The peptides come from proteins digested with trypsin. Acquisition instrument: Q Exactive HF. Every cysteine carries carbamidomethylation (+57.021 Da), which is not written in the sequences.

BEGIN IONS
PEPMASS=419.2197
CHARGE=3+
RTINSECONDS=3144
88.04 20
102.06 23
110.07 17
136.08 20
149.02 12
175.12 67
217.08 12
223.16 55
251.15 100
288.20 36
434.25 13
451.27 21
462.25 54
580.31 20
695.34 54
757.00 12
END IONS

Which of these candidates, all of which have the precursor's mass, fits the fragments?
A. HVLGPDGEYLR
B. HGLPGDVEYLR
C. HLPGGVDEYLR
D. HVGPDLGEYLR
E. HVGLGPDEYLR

Best fit: C
The counts of b and y ions that match are 4 for A, 5 for B, 7 for C, 4 for D and 5 for E.

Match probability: 99%
Ion assignments:
b2: 251.15
y1: 175.12
a2: 223.16
b5: 462.25
y5: 695.34
y2: 288.20
Imm-E: 102.06
y3: 451.27
y4: 580.31
Imm-Y: 136.08
Imm-D: 88.04
Imm-H: 110.07
a5: 434.25